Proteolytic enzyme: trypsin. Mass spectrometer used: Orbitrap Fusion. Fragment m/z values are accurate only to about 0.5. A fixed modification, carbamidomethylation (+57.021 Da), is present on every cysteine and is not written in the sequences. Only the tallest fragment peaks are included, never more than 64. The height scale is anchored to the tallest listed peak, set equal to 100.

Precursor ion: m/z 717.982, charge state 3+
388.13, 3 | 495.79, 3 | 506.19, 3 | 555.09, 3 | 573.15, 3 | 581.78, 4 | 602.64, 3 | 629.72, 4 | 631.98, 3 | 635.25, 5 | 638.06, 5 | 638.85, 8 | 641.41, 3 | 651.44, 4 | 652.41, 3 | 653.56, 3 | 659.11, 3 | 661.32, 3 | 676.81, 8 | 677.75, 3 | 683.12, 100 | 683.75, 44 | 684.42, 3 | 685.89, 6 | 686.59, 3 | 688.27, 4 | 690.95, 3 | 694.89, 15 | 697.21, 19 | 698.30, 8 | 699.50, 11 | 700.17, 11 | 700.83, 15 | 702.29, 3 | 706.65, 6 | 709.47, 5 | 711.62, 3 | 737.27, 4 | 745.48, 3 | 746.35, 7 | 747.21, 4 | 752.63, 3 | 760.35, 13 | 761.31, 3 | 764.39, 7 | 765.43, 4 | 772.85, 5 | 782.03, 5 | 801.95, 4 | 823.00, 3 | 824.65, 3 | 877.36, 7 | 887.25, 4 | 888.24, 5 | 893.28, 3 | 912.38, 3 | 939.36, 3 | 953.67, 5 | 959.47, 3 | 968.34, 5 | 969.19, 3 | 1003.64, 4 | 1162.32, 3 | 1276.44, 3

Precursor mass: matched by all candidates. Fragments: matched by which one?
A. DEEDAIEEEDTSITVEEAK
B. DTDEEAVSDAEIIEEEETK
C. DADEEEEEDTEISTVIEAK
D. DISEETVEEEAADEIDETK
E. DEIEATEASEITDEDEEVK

Chosen: B (DTDEEAVSDAEIIEEEETK). Matched b and y fragment ions: 3 for A, 13 for B, 1 for C, 1 for D and 3 for E.

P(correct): 0.99
Fragment annotation: 506.19 y4, 635.25 y5, 653.56 y11 2+, 661.32 b6, 694.89 b13 2+, 697.21 y12 2+, 760.35 b7, 761.31 b7 iso1, 764.39 y6, 765.43 y6 iso1, 782.03 y14 2+, 877.36 y7, 1162.32 b11